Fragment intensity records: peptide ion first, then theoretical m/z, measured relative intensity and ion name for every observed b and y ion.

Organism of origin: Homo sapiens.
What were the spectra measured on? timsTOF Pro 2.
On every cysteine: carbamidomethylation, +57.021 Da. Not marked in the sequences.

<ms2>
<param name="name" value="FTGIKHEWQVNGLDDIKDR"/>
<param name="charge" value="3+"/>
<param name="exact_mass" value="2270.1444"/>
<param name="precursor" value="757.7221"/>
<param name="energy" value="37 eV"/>
<x>306.145 418.241 419.229 466.246 500.256 523.267 531.325 547.324 564.285 572.801 613.819 646.352 670.841 729.870 761.379 813.425 862.921 874.463 926.969 927.463 931.484 999.505 1012.021 1045.527 1062.545 1127.563 1144.596 1226.632 1272.654 1458.734</x>
<i>19 64 36 77 59 64 73 30 100 53 28 23 17 8 50 55 51 16 11 11 47 20 40 48 10 10 9 21 39 26</i>
<label>"b3" "y3" "b4" "y8 2+" "b8 2+" "y9 2+" "y4" "b5" "b9 2+" "y10 2+" "b10 2+" "y5" "b11 2+" "y12 2+" "y6" "b7" "y14 2+" "y7" "y15 2+" "b16 2+" "y8" "b8" "y17 2+" "y9" "y18 2+" "b9" "y10" "b10" "y11" "y12"</label>
</ms2>

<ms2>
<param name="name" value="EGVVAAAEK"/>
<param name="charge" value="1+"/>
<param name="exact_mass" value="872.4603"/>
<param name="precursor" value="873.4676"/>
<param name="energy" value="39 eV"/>
<x>347.193 385.208 418.230 456.245 489.267 527.282 588.335 598.320 687.404 727.362</x>
<i>75 43 98 54 55 25 34 11 60 100</i>
<label>"y3" "b4" "y4" "b5" "y5" "b6" "y6" "b7" "y7" "b8"</label>
</ms2>

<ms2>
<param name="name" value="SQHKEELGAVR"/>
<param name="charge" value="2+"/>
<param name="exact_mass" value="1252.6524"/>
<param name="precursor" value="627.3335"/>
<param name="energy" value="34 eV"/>
<x>345.224 353.157 481.252 644.373 739.337 773.415 901.510 980.480 1038.569</x>
<i>20 69 93 67 100 19 83 85 39</i>
<label>"y3" "b3" "b4" "y6" "b6" "y7" "y8" "b9" "y9"</label>
</ms2>

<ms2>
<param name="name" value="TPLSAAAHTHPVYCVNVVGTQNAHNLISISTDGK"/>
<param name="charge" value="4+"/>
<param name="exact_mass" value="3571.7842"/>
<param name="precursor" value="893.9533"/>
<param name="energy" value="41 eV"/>
<x>312.192 399.224 420.209 470.261 494.254 507.241 541.298 542.780 592.315 592.817 620.325 628.336 673.846 707.357 749.386 749.394 820.441 828.421 850.442 860.417 877.955 959.486 984.511 987.501 1034.045 1047.568 1114.060 1159.571 1183.622 1184.627 1195.592 1245.126 1293.653 1369.707</x>
<i>58 34 20 24 71 47 8 28 100 49 7 16 43 41 41 18 30 55 29 21 32 38 7 33 33 16 7 30 19 44 30 8 37 16</i>
<label>"b3" "b4" "y4" "b5" "b10 2+" "y5" "b6" "b11 2+" "b12 2+" "y11 2+" "y6" "y12 2+" "b13 2+" "y7" "y14 2+" "b8" "y8" "y16 2+" "b9" "b16 2+" "y17 2+" "b18 2+" "y19 2+" "b10" "y20 2+" "y10" "y21 2+" "b22 2+" "b12" "y11" "y22 2+" "y23 2+" "y24 2+" "y13"</label>
</ms2>

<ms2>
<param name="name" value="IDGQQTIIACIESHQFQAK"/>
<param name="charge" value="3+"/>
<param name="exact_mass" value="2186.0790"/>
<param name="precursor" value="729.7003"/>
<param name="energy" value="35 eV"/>
<x>229.118 346.208 414.198 423.217 493.277 542.257 621.336 624.296 643.305 659.814 716.356 758.394 772.898 823.422 845.426 887.451 974.469 979.991 1020.994 1037.505 1087.553 1247.584 1318.621 1431.705</x>
<i>56 58 83 84 52 27 11 73 46 100 52 72 24 12 21 34 25 45 35 10 11 55 10 42</i>
<label>"b2" "y3" "b4" "y7 2+" "y4" "b5" "y5" "y10 2+" "b6" "y11 2+" "y12 2+" "y6" "y13 2+" "y14 2+" "y7" "y15 2+" "y8" "y17 2+" "b18 2+" "y18 2+" "y9" "y10" "y11" "y12"</label>
</ms2>

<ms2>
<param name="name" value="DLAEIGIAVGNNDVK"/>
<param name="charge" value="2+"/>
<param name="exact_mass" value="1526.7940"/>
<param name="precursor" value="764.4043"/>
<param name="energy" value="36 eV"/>
<x>229.118 246.181 300.155 361.208 429.198 475.251 542.282 589.294 599.304 646.315 712.388 745.384 783.425 816.421 929.505 939.515 986.527 1099.611 1228.653 1299.690</x>
<i>16 36 41 51 100 37 28 51 35 44 7 8 18 67 21 24 84 30 54 35</i>
<label>"b2" "y2" "b3" "y3" "b4" "y4" "b5" "y5" "b6" "y6" "b7" "y7" "b8" "y8" "y9" "b10" "y10" "y11" "y12" "y13"</label>
</ms2>